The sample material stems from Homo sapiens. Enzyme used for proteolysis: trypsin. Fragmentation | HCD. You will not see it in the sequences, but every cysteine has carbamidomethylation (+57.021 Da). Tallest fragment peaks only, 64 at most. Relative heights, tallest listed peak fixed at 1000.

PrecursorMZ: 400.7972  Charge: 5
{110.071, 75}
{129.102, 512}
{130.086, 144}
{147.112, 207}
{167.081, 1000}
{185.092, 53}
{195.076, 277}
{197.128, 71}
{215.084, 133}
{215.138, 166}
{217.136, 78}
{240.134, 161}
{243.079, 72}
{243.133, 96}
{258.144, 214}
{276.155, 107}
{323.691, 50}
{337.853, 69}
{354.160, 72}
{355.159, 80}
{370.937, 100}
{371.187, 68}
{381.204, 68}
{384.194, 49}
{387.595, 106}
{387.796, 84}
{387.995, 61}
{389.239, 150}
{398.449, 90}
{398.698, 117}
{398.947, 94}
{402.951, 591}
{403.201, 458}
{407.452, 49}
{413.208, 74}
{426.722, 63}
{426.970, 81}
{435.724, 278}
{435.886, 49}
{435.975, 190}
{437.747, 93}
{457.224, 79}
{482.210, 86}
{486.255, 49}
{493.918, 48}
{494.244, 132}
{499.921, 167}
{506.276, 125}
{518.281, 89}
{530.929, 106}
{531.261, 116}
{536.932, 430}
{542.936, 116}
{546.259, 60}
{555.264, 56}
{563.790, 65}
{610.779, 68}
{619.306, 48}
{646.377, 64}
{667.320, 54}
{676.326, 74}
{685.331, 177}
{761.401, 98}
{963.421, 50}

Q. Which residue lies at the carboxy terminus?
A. K (lysine).

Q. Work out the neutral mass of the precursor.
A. Mass (neutral) 1998.950 Da, computed as (m/z − 1.00728) × 5.

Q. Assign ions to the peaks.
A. 129.102 [y1-18]; 258.144 [y2-18]; 147.112 [y1]; 685.331 [y11^2+]; 499.921 [y12^3+]; 389.239 [y3]; 130.086 [y1-17]; 506.276 [y8^2+]; 542.936 [y13^3+]; 276.155 [y2]; 761.401 [y6]; 437.747 [y7^2+]; 518.281 [y4]; 457.224 [y11^3+]; 110.071 [H immonium]; 676.326 [y11-18^2+]; 243.079 [b2-18]; 337.853 [y8^3+]; 381.204 [y6^2+]; 563.790 [y9^2+]; 646.377 [y5]; 667.320 [precursor^3+]; 323.691 [y5^2+]; 486.255 [int IEKD]; 619.306 [y10-17^2+]

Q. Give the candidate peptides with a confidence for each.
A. EMIEKDQDHLDKEIEK - confident

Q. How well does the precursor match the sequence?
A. Calculated m/z: 400.7986; error: -3.6 ppm.

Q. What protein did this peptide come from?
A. p53 and DNA damage-regulated protein 1 (PDRG1, Q9NUG6), residues 75 to 90.

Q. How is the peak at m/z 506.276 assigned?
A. The identity of the m/z 506.276 peak is y8^2+: the last 8 residues (HLDKEIEK), charge 2+.